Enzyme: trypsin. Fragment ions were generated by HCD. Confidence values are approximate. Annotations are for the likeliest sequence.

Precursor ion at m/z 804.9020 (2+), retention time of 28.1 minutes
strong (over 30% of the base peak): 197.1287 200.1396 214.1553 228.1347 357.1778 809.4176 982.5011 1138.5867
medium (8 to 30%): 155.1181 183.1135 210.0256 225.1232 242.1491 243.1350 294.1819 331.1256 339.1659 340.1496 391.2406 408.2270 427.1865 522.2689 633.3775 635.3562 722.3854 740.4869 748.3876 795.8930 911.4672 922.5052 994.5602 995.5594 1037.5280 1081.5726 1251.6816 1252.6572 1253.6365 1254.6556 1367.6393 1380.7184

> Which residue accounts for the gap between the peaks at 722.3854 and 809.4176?
A difference of 87.0322 is observed; it matches serine (S), residue mass 87.0320.

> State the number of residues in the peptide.
The peptide is 14 residues long.

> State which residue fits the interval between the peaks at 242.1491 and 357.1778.
Difference 115.0287, in line with aspartate (D) (residue mass 115.0269).

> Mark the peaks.
294.1819 (y(2) +FK); 408.2270 (y(3) +N); 522.2689 (y(4) +N); 635.3562 (y(5) +L); 722.3854 (y(6) +S); 809.4176 (y(7) +S); 922.5052 (y(8) +I); 1037.5280 (y(9) +D); 1367.6393 (y(12) +DSQ); 242.1491 (b(2) +QL); 357.1778 (b(3) +D); 225.1232 (b(2)-NH3); 339.1659 (b(3)-H2O); 340.1496 (b(3)-NH3); 427.1865 (b(4)-NH3); 214.1553 (a(2)); 795.8930 (precursor-H2O(2+)); 331.1256 (internal DSQ)

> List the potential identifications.
- QLDSQDISSLNNFK 99%
Probable second peptide in the scan: NIEIGVAYDNKPFK [z=2] - 228.1347 (b(2)); 633.3775 (y(5)); 911.4672 (y(7)); 982.5011 (y(8)); 1081.5726 (y(9)); 1138.5867 (y(10)); 1251.6816 (y(11)); 1380.7184 (y(12))